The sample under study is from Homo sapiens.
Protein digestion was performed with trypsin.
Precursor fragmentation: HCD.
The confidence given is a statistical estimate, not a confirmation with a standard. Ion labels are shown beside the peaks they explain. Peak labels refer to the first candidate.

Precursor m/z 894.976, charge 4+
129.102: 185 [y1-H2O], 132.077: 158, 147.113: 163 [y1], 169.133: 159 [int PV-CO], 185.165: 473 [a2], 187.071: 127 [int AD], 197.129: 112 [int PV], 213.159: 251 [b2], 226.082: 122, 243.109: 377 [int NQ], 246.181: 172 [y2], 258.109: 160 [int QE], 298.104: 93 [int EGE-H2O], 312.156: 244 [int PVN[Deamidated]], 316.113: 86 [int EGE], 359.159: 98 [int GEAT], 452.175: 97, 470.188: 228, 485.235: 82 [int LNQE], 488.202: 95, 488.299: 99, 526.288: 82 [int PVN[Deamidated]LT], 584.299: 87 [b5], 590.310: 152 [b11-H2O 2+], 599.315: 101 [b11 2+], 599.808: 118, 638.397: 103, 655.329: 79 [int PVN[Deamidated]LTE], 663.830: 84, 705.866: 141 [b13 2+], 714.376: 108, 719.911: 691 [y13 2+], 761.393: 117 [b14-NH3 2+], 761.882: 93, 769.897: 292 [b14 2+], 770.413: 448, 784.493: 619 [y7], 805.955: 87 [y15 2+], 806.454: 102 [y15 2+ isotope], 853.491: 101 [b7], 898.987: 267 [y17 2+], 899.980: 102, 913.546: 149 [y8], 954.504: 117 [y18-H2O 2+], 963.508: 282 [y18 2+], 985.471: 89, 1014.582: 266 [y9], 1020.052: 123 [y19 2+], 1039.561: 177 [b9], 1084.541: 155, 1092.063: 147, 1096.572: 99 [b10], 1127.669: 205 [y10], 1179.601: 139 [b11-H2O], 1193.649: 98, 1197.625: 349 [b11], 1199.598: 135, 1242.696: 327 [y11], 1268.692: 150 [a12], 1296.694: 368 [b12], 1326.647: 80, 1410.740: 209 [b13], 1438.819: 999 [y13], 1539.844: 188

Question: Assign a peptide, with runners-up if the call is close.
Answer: VLNQELRADGTVNQIEGEATPVN[Deamidated]LTEPAKLEVK
Assignment confidence: 0.98
Also possible: none found

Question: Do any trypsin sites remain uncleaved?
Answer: Missed cleavage count: 2; located after R7 and K29.